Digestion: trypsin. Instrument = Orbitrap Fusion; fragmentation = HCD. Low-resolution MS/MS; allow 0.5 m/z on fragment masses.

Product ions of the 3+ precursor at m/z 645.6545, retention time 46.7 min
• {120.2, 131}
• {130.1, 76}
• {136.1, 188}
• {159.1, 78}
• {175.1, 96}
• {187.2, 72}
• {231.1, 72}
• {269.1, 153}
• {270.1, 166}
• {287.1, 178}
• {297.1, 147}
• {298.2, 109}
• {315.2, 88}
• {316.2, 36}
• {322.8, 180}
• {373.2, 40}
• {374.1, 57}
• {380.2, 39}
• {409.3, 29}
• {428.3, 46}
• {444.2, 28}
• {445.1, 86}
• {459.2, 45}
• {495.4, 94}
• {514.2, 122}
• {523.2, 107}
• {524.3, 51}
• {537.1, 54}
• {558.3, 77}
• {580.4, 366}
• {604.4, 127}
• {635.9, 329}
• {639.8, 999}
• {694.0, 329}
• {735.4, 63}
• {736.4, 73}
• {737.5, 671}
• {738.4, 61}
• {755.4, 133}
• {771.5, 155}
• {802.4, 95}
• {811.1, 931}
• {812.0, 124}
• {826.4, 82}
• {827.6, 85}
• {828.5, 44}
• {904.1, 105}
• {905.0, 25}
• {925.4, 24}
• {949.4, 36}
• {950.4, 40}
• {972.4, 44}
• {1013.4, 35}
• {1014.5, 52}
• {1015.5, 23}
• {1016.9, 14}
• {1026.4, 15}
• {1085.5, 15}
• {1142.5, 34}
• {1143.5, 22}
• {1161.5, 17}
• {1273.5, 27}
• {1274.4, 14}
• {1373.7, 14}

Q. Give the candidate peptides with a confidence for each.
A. QWFSVQGITEDNRQAR
How sure: 99%

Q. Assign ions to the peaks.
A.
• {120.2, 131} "Imm-F"
• {130.1, 76} "unassigned"
• {136.1, 188} "unassigned"
• {159.1, 78} "Imm-W"
• {175.1, 96} "y1"
• {187.2, 72} "unassigned"
• {231.1, 72} "unassigned"
• {269.1, 153} "unassigned"
• {270.1, 166} "unassigned"
• {287.1, 178} "a2"
• {297.1, 147} "b2-H2O"
• {298.2, 109} "unassigned"
• {315.2, 88} "b2"
• {316.2, 36} "unassigned"
• {322.8, 180} "y5(2+)"
• {373.2, 40} "unassigned"
• {374.1, 57} "y3"
• {380.2, 39} "y6(2+)"
• {409.3, 29} "unassigned"
• {428.3, 46} "unassigned"
• {444.2, 28} "b3-H2O"
• {445.1, 86} "b3-NH3 or y7(2+)"
• {459.2, 45} "unassigned"
• {495.4, 94} "y8(2+)"
• {514.2, 122} "unassigned"
• {523.2, 107} "unassigned"
• {524.3, 51} "unassigned"
• {537.1, 54} "unassigned"
• {558.3, 77} "unassigned"
• {580.4, 366} "y10(2+)"
• {604.4, 127} "unassigned"
• {635.9, 329} "unassigned"
• {639.8, 999} "p-H2O(3+)"
• {694.0, 329} "y12(2+)"
• {735.4, 63} "unassigned"
• {736.4, 73} "unassigned"
• {737.5, 671} "y13(2+)"
• {738.4, 61} "unassigned"
• {755.4, 133} "unassigned"
• {771.5, 155} "unassigned"
• {802.4, 95} "unassigned"
• {811.1, 931} "y14(2+)"
• {812.0, 124} "unassigned"
• {826.4, 82} "unassigned"
• {827.6, 85} "unassigned"
• {828.5, 44} "unassigned"
• {904.1, 105} "y15(2+)"
• {905.0, 25} "unassigned"
• {925.4, 24} "unassigned"
• {949.4, 36} "unassigned"
• {950.4, 40} "unassigned"
• {972.4, 44} "y8-NH3"
• {1013.4, 35} "unassigned"
• {1014.5, 52} "unassigned"
• {1015.5, 23} "unassigned"
• {1016.9, 14} "unassigned"
• {1026.4, 15} "unassigned"
• {1085.5, 15} "unassigned"
• {1142.5, 34} "y10-NH3"
• {1143.5, 22} "y10-NH3 M+1"
• {1161.5, 17} "unassigned"
• {1273.5, 27} "b11-H2O"
• {1274.4, 14} "b11-H2O M+1"
• {1373.7, 14} "unassigned"

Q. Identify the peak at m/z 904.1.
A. mz=904.1; ion=y15(2+); description=the last 15 residues (WFSVQGITEDNRQAR), charge 2+

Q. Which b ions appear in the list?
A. b2.